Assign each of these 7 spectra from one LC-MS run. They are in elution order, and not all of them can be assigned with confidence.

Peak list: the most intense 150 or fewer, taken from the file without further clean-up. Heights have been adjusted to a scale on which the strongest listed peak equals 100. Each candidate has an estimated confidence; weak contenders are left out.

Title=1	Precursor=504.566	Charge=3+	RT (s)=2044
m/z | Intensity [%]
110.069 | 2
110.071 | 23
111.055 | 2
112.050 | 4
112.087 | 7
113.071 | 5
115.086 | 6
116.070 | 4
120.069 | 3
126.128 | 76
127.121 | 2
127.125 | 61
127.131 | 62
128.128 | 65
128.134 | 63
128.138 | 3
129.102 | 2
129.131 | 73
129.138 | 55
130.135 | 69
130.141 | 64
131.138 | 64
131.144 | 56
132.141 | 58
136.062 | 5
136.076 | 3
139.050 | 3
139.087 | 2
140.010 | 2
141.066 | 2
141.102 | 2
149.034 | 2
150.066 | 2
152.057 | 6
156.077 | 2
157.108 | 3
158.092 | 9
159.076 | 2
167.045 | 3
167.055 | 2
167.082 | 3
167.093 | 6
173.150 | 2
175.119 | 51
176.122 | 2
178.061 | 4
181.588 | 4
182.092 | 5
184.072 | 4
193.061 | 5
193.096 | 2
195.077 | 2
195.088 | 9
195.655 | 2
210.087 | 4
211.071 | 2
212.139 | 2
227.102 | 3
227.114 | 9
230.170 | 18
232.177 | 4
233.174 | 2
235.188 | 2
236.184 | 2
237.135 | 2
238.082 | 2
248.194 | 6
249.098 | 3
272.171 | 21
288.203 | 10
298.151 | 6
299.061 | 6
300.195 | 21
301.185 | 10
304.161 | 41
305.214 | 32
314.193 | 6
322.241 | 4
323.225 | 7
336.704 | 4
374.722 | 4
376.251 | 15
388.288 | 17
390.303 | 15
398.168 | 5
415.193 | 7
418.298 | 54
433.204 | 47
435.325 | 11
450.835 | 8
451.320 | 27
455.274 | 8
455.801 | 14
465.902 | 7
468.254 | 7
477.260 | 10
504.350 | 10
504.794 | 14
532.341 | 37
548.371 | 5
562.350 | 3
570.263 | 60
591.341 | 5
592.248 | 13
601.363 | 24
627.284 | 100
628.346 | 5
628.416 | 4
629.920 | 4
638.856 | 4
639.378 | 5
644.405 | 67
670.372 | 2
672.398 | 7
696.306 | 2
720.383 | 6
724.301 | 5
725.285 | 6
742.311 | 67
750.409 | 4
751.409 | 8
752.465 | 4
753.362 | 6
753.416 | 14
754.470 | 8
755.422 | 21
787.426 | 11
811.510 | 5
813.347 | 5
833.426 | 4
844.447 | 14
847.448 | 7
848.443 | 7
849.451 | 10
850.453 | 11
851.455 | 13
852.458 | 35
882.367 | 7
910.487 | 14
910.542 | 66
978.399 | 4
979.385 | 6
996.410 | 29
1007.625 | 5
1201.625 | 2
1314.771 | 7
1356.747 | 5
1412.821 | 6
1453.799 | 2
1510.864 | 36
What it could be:
* [+304.2071]-LNS[+79.9663]AN[+0.9840]GHEER | fairly confident
Ion assignments:
627.28  y(5)
126.13  reporter ion
129.13  reporter ion
130.14  reporter ion
742.31  y(6)
128.13  reporter ion
131.14  reporter ion
130.14  reporter ion
128.13  reporter ion
127.13  reporter ion
127.13  reporter ion
570.26  y(4)
132.14  reporter ion
131.14  reporter ion
129.14  reporter ion
418.30  b(1)
175.12  y(1)
433.20  y(3)
304.16  y(2)
532.34  b(2)
305.21  cleaved tag
996.41  y(9)-H3PO4
601.36  b(3)-H3PO4
110.07  immonium H
390.30  a(1)
844.45  b(6)-H3PO4
787.43  b(5)-H3PO4
158.09  y(1)-NH3
195.09  int(GH)
882.37  y(8)-H3PO4
112.09  immonium R-NH3
415.19  y(3)-H2O
672.40  b(4)-H3PO4
167.09  int(GH-CO)
725.29  y(6)-NH3
724.30  y(6)-H2O
813.35  y(7)
157.11  y(1)-H2O
128.14  reporter ion
127.12  reporter ion
176.12  y(1) M+1

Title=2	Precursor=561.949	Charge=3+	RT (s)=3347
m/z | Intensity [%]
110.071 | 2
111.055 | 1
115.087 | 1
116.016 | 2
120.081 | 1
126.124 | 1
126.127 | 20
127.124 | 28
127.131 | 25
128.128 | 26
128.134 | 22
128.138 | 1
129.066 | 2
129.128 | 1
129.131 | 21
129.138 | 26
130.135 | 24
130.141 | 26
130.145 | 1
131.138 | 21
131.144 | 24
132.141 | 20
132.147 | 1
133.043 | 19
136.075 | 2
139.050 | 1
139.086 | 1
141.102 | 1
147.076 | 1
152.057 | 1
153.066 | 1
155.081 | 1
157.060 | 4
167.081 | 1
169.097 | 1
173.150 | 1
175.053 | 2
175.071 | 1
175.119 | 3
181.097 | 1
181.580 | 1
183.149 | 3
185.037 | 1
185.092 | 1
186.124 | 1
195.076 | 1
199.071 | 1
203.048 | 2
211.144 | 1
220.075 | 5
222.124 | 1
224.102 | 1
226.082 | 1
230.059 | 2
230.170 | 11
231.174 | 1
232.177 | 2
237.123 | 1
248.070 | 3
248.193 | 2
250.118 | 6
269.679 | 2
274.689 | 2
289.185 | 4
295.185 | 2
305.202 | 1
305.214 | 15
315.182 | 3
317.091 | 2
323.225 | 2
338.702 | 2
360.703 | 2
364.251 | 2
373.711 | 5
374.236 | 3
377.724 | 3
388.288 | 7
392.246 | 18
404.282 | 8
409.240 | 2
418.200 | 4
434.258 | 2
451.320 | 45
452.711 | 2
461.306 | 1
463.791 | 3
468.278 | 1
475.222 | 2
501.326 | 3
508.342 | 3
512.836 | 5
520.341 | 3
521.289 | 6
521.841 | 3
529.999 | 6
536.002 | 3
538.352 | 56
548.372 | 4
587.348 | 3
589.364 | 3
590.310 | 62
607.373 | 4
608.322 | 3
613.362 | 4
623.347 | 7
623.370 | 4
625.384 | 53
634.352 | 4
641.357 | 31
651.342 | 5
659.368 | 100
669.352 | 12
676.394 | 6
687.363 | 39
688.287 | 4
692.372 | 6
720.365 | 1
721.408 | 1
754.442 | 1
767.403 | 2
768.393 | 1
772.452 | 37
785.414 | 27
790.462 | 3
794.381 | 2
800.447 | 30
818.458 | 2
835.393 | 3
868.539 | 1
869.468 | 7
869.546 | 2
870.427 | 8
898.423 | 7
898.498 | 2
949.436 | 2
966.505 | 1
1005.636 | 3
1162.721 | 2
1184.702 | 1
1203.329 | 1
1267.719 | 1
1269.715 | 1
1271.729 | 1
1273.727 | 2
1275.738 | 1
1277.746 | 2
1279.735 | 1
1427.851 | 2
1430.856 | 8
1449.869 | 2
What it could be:
* [+304.2071]-SES[+79.9663]PLC[+57.0215]SSK[+304.2071] as its M+1 isotope | confident
Ion assignments:
590.31  b(3)-H3PO4
538.35  y(2)
625.38  y(3)
451.32  y(1)
687.36  b(4)-H3PO4
800.45  b(5)-H3PO4
127.12  reporter ion
785.41  y(4)
130.14  reporter ion
128.13  reporter ion
129.14  reporter ion
127.13  reporter ion
131.14  reporter ion
130.14  reporter ion
128.13  reporter ion
131.14  reporter ion
129.13  reporter ion
126.13  reporter ion
132.14  reporter ion
133.04  immonium C(cam)
392.25  b(1)
305.21  cleaved tag
870.43  a(5)
898.42  b(5)
521.29  b(2)
220.08  int(C[+57.0215]S-CO)
157.06  int(SS-H2O)
607.37  y(3)-H2O
688.29  b(3)
183.15  int(PL-CO)
248.07  int(C[+57.0215]S)
520.34  y(2)-H2O
364.25  a(1)
269.68  y(2)^2+
230.06  int(C[+57.0215]S-H2O)
898.50  y(5)
767.40  y(4)-H2O
147.08  int(SS-CO)
130.15  reporter ion
128.14  reporter ion
768.39  y(4)-NH3
126.12  reporter ion
132.15  reporter ion
211.14  int(PL)
129.13  reporter ion
175.07  int(SS)

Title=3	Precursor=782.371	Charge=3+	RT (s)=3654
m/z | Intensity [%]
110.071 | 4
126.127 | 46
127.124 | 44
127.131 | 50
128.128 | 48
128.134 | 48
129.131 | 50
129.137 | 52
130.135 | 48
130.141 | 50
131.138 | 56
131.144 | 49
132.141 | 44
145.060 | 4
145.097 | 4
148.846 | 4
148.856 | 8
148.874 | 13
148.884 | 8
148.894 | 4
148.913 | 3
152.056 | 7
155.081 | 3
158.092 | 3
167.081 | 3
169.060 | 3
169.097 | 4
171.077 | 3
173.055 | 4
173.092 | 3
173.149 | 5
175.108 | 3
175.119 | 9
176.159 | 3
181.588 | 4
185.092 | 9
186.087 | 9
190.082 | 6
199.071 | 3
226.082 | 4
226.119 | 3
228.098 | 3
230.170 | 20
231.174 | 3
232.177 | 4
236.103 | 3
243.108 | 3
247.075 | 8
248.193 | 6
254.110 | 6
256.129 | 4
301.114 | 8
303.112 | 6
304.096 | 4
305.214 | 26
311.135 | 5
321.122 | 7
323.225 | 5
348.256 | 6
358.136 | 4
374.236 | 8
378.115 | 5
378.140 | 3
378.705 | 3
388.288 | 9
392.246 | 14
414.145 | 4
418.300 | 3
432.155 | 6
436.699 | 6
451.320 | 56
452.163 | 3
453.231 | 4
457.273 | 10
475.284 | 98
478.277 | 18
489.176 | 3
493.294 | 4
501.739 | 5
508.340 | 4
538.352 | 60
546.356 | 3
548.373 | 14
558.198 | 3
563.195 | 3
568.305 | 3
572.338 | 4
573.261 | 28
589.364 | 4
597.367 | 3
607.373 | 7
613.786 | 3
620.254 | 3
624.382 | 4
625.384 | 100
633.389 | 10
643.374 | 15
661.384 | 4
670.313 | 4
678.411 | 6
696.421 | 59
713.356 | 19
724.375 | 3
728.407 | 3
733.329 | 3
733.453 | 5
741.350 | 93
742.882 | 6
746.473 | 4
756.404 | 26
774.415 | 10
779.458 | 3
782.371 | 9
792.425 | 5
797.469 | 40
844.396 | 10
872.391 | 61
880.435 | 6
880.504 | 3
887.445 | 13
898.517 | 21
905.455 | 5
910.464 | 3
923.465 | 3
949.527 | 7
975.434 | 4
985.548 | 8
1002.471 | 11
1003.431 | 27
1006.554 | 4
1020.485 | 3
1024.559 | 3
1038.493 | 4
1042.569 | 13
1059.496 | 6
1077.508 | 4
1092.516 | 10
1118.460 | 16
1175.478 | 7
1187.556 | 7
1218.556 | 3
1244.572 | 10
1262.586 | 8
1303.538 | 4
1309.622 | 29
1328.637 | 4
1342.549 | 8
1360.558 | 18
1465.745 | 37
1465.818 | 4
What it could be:
* [+304.2071]-ST[+79.9663]PAMMN[+0.9840]GQGSTTASSK[+304.2071] | fairly confident
Ion assignments:
625.38  y(3)
475.28  b(2)-H3PO4
741.35  b(4)
872.39  b(5)
538.35  y(2)
696.42  y(4)
131.14  reporter ion
451.32  y(1)
129.14  reporter ion
130.14  reporter ion
129.13  reporter ion
127.13  reporter ion
131.14  reporter ion
128.13  reporter ion
130.14  reporter ion
128.13  reporter ion
126.13  reporter ion
132.14  reporter ion
127.12  reporter ion
797.47  y(5)
573.26  b(2)
1003.43  b(6)
305.21  cleaved tag
898.52  y(6)
713.36  a(4)
1360.56  b(10)
1118.46  b(7)
643.37  b(4)-H3PO4
392.25  b(1)
1042.57  y(8)
774.42  b(5)-H3PO4
844.40  a(5)
782.37  p^3+
186.09  int(GQ)
985.55  y(7)
1342.55  b(10)-H2O
1262.59  b(10)-H3PO4
247.08  int(MN[+0.9840])
301.11  int(N[+0.9840]GQ)
607.37  y(3)-H2O
1175.48  b(8)
678.41  y(4)-H2O
432.16  int(MN[+0.9840]GQ)
905.46  b(6)-H3PO4
378.12  int(MMN[+0.9840])
358.14  int(N[+0.9840]GQG)
1303.54  b(9)
173.06  int(N[+0.9840]G)
304.10  int(MN[+0.9840]G)
145.10  int(TA-CO)
975.43  a(6)
169.10  int(PA)
572.34  b(3)-H3PO4
670.31  b(3)
145.06  int(GS)
1077.51  b(8)-H3PO4
155.08  int(TA-H2O)
158.09  int(GQ-CO)
243.11  int(GQG)
880.50  y(6)-H2O
779.46  y(5)-H2O
1020.49  b(7)-H3PO4
1024.56  y(8)-H2O
173.09  int(TA)

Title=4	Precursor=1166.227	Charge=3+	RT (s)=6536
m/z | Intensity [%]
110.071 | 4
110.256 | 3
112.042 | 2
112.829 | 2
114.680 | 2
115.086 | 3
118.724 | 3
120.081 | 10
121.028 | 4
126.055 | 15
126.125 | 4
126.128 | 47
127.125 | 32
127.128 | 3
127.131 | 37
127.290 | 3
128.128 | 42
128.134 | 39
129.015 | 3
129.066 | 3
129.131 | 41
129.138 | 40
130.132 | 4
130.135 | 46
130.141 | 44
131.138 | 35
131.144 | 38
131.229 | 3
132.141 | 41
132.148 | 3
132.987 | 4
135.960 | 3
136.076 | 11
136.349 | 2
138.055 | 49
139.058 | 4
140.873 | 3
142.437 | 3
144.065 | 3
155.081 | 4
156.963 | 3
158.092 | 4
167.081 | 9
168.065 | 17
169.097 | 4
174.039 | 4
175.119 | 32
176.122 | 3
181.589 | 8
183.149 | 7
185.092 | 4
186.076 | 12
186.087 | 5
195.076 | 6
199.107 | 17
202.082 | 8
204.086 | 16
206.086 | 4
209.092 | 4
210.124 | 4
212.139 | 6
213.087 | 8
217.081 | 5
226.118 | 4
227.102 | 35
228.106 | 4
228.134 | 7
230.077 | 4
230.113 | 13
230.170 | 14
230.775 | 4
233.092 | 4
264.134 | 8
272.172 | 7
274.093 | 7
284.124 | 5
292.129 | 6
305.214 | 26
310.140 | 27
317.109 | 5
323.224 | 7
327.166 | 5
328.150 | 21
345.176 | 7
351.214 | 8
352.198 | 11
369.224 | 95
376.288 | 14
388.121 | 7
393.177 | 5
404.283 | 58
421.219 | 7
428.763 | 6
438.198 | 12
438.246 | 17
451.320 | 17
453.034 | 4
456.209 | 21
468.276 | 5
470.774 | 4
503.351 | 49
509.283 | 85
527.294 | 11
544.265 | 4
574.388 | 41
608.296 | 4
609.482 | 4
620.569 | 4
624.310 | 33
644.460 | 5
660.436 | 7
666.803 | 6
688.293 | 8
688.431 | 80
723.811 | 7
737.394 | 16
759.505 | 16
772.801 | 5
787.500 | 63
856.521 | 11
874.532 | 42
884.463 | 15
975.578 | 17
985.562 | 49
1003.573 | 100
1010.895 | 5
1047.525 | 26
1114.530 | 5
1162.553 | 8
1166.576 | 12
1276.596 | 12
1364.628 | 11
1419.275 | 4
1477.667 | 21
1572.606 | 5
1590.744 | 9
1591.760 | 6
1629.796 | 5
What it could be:
* [+304.2071]-VVANVSEPETQYSVLNSNDYFIDAS[+79.9663]PPR as its M+1 isotope | confident
Ion assignments:
1003.57  b(7)
369.22  y(3)
509.28  y(5)-H3PO4
688.43  b(4)
787.50  b(5)
404.28  b(1)
503.35  b(2)
985.56  b(7)-H2O
126.13  reporter ion
130.14  reporter ion
130.14  reporter ion
128.13  reporter ion
874.53  b(6)
132.14  reporter ion
129.13  reporter ion
574.39  b(3)
129.14  reporter ion
128.13  reporter ion
131.14  reporter ion
127.13  reporter ion
227.10  int(EP)
131.14  reporter ion
624.31  y(6)-H3PO4
175.12  y(1)
127.13  reporter ion
310.14  int(PET-H2O)
305.21  cleaved tag
1047.53  y(9)-H3PO4
328.15  int(PET)
1477.67  y(13)-H3PO4
456.21  int(PETQ)
438.25  y(4)-H3PO4
975.58  a(7)
199.11  int(EP-CO)
737.39  y(7)-H3PO4
759.51  a(5)
884.46  y(8)-H3PO4
376.29  a(1)
230.11  int(TQ)
1276.60  y(11)-H3PO4
136.08  immonium Y
856.52  b(6)-H2O
352.20  y(3)-NH3
120.08  immonium F
1590.74  y(14)-H3PO4
1162.55  y(10)-H3PO4
264.13  int(QY-CO)
202.08  int(NS)
351.21  y(3)-H2O
272.17  y(2)
660.44  a(4)
228.13  int(LN)
292.13  int(QY)
1591.76  y(14)-H3PO4 M+1
317.11  int(SND)
217.08  int(SE)
393.18  int(TQY)
186.09  int(AN)
158.09  y(1)-NH3
126.13  reporter ion
228.11  int(EP) M+1
209.09  int(EP-H2O)
230.08  int(ND)
130.13  reporter ion
176.12  y(1) M+1
132.15  reporter ion
127.13  reporter ion

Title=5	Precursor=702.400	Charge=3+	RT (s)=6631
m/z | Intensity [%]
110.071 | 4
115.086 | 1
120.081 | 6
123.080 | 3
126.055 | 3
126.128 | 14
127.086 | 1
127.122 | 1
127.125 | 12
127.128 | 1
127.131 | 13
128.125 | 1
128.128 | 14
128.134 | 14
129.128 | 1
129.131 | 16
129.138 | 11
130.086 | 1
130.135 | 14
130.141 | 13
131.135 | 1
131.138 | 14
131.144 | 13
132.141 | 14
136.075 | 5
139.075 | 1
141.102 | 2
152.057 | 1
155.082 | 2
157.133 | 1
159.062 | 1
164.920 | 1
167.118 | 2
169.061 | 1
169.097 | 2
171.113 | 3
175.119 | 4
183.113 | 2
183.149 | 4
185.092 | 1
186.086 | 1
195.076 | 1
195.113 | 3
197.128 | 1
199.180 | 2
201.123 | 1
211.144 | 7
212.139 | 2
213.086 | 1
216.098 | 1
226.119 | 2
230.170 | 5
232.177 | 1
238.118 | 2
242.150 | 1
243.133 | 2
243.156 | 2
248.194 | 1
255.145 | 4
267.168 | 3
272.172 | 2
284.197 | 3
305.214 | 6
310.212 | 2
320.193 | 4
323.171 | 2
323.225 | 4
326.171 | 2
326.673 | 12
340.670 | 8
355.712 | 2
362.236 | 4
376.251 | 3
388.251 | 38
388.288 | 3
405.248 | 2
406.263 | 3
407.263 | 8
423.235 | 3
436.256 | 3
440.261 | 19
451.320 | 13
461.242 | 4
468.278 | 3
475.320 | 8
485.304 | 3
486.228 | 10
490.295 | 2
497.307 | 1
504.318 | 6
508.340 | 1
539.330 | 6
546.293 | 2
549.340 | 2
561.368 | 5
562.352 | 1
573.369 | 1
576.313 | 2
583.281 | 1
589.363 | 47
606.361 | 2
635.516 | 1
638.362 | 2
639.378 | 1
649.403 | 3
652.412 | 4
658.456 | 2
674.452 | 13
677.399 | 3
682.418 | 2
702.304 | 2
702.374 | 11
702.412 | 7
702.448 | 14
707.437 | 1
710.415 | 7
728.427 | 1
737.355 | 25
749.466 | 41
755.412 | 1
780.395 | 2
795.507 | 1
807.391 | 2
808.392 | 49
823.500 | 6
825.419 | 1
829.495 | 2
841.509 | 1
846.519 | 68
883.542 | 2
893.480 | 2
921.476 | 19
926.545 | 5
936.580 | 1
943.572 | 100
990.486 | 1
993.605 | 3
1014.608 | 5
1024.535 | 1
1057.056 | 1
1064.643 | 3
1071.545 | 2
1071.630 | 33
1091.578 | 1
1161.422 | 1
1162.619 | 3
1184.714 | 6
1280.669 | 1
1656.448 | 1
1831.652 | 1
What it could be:
* [+304.2071]-T[+79.9663]PPGALLGAPPPLVPAPR | confident
Ion assignments:
943.57  y(9)
846.52  y(8)
808.39  b(5)
749.47  y(7)
1071.63  y(11)
737.36  b(4)
921.48  b(6)
440.26  y(4)
129.13  reporter ion
128.13  reporter ion
131.14  reporter ion
132.14  reporter ion
130.14  reporter ion
126.13  reporter ion
128.13  reporter ion
130.14  reporter ion
127.13  reporter ion
131.14  reporter ion
127.13  reporter ion
129.14  reporter ion
486.23  b(1)
407.26  int(PPLV)
710.42  b(5)-H3PO4
211.14  int(PL)
504.32  int(PPPLV)
305.21  cleaved tag
539.33  y(5)
1184.71  y(12)
823.50  b(6)-H3PO4
1014.61  y(10)
926.55  y(9)-NH3
652.41  y(6)
175.12  y(1)
255.15  y(2)-NH3
183.15  int(PL-CO)
1064.64  b(9)-H3PO4
284.20  int(LLG)
649.40  y(13)^2+
423.24  y(4)-NH3
993.61  b(8)-H3PO4
485.30  b(2)-H3PO4
436.26  int(PPGAL)
1162.62  b(9)
171.11  int(LG)
195.11  int(PP)
272.17  y(2)
829.50  y(8)-NH3
780.40  a(5)
549.34  int(PPGALL)
310.21  int(PLV)
169.10  int(AP)
323.17  int(PPGA)
405.25  int(PPPL)
167.12  int(PP-CO)
155.08  int(PG)
226.12  int(PGA)
893.48  a(6)
141.10  int(AP-CO)
583.28  b(2)
1091.58  b(8)
639.38  b(4)-H3PO4
197.13  int(VP)
127.09  int(PG-CO)
936.58  b(7)-H3PO4
131.14  reporter ion
127.13  reporter ion
242.15  int(GAL)
129.13  reporter ion
127.12  reporter ion
128.13  reporter ion

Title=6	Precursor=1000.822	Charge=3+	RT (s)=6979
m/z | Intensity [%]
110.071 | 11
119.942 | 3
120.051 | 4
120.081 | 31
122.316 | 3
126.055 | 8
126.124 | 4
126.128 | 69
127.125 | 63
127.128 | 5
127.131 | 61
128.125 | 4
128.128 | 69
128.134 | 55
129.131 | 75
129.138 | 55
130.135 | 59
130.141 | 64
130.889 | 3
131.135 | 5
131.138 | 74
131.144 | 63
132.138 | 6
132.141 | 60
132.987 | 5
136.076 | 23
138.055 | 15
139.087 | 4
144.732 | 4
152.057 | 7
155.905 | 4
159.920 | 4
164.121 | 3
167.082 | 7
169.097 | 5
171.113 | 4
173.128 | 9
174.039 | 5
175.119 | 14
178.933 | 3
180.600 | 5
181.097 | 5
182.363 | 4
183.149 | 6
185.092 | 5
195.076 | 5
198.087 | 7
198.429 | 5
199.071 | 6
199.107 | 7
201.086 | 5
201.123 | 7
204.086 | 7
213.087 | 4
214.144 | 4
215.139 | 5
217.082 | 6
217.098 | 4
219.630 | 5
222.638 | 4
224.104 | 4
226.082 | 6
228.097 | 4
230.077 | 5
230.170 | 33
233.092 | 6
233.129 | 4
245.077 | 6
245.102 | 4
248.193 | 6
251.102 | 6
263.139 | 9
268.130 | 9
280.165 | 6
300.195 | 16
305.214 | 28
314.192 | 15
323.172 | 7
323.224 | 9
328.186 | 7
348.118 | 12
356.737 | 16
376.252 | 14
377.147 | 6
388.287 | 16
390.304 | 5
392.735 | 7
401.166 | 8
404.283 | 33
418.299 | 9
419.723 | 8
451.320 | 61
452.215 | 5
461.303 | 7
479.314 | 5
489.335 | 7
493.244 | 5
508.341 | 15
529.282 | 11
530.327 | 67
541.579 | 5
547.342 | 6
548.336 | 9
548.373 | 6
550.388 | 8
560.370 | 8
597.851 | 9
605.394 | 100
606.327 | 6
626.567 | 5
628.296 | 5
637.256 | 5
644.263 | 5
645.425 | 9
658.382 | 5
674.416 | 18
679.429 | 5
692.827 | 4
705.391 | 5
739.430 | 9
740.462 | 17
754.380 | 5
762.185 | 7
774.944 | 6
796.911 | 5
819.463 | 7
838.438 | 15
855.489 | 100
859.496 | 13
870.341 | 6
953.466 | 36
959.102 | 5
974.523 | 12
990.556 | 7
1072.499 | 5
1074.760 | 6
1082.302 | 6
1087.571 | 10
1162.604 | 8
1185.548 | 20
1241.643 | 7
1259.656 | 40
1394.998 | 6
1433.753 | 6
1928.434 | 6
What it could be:
* [+304.2071]-VGS[+79.9663]PLDY[+79.9663]SLVDLPSTN[+0.9840]GQSPGK[+304.2071] | tentative
* [+304.2071]-VGS[+79.9663]PLDYSLVDLPSTNGQS[+79.9663]PGK[+304.2071] as its M+1 isotope | doubtful
Ion assignments for the leading candidate:
605.39  y(3)
855.49  b(6)-H3PO4
129.13  reporter ion
131.14  reporter ion
128.13  reporter ion
126.13  reporter ion
530.33  b(3)-H3PO4
130.14  reporter ion
127.13  reporter ion
131.14  reporter ion
127.13  reporter ion
451.32  y(1)
132.14  reporter ion
130.14  reporter ion
128.13  reporter ion
129.14  reporter ion
1259.66  y(10)-H2O
953.47  b(6)
404.28  b(1)
305.21  cleaved tag
136.08  immonium Y
1185.55  b(8)-H3PO4
674.42  y(4)-H2O
740.46  b(5)-H3PO4
508.34  y(2)
838.44  b(5)
859.50  y(6)-H2O
974.52  y(7)-H2O
173.13  int(SL-CO)
1162.60  y(9)-H2O
401.17  int(PSTN[+0.9840])
201.12  int(SL)
328.19  int(LVD)
167.08  int(PS-H2O)
461.30  b(2)
217.08  int(TN[+0.9840])
199.07  int(TN[+0.9840]-H2O)
132.14  reporter ion
127.13  reporter ion
628.30  b(3)
131.14  reporter ion
185.09  int(PS)
128.13  reporter ion
126.12  reporter ion

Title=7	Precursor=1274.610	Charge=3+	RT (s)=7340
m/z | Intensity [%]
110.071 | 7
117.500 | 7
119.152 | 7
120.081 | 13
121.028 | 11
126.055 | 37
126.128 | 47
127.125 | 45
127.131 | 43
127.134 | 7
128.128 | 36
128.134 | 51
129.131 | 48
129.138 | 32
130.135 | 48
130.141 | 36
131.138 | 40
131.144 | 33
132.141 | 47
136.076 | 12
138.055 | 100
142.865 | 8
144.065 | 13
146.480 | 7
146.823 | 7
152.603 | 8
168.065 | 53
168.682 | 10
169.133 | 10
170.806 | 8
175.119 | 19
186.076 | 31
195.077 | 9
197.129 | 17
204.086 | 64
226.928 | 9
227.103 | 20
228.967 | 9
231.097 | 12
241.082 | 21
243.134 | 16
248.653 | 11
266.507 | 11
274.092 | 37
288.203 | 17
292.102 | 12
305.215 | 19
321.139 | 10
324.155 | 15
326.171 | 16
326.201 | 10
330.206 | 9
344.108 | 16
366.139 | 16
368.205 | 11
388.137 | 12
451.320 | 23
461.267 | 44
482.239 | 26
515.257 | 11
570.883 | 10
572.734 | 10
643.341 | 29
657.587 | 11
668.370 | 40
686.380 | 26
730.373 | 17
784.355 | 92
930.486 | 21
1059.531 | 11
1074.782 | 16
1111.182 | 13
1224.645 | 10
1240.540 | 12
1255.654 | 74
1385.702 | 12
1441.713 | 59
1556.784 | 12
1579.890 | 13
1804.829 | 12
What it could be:
* [+304.2071]-SS[+79.9663]PQPPEWLTEEEELELGEPVESLSPEELR as its M+2 isotope | leaning
* [+304.2071]-S[+79.9663]SPQPPEWLTEEEELELGEPVESLSPEELR as its M+2 isotope | doubtful
The doubt is over which residue is modified.
Ion assignments for the leading candidate:
784.36  b(4)
1255.65  y(11)
1441.71  y(13)
128.13  reporter ion
130.14  reporter ion
129.13  reporter ion
126.13  reporter ion
132.14  reporter ion
127.13  reporter ion
461.27  b(2)-H3PO4
127.13  reporter ion
131.14  reporter ion
128.13  reporter ion
130.14  reporter ion
131.14  reporter ion
129.14  reporter ion
643.34  y(5)
686.38  b(4)-H3PO4
930.49  y(8)
305.22  cleaved tag
175.12  y(1)
288.20  y(2)
730.37  y(6)
326.17  int(EPV)
324.16  int(PPE)
388.14  int(EEE)
1059.53  y(9)
127.13  reporter ion

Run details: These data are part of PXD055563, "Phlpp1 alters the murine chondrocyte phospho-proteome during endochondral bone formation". Biological source: Mus musculus. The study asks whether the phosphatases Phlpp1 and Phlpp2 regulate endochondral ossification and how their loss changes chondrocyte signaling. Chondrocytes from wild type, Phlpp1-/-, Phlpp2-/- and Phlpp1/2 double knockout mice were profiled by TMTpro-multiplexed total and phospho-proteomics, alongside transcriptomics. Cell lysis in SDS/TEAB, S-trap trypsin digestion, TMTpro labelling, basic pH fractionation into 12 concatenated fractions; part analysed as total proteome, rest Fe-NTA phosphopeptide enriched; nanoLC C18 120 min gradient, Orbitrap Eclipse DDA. Experimental condition: material: chondrocytes; extract: phosphopeptide enriched (Fe-NTA); fraction: 05. Peptides were produced with trypsin as the protease.